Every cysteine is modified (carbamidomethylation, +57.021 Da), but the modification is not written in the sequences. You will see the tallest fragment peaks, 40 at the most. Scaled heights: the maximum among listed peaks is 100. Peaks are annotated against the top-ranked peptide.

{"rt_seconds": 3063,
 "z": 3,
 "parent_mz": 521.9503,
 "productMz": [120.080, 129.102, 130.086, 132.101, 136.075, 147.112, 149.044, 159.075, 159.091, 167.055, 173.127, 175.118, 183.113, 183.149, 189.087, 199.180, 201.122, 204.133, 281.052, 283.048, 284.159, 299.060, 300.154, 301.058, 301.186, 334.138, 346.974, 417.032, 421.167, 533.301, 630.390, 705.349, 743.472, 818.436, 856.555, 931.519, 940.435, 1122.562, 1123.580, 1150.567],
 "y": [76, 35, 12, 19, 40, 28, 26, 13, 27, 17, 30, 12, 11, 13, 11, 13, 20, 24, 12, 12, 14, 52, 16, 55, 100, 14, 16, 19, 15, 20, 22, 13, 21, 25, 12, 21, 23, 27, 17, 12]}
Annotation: F immonium = 120.080 | y1-H2O = 129.102 | y1-NH3 = 130.086 | y1 = 147.112 | internal SA = 159.075 | a2 = 173.127 | b2-H2O = 183.113 | b2 = 201.122 | y2 = 204.133 | y3-NH3 = 284.159 | y3 = 301.186 | internal AFD = 334.138 | internal SAFD = 421.167 | y7 = 705.349 | y8 = 818.436 | y9 = 931.519 | b11 = 1150.567
Peptide matches:
- ISAFDVILGDPIPGK, carrying a sodium ion in place of a proton (+21.982 Da) at an undetermined site (prob. 90%)

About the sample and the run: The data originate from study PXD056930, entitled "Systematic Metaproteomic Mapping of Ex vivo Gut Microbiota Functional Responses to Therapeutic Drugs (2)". Ex vivo fecal microbiota cultured with drugs; proteins trypsin-digested; label-free nanoLC-MS/MS on C18 tip column, 1 h gradient, Orbitrap Exploris 480, DDA top-15 HCD. Sample conditions: organism: human gut metagenome; material: feces (ex vivo cultured gut microbiota). For digestion, trypsin was used. Spectra were acquired by HCD fragmentation; the instrument was Orbitrap Exploris 480.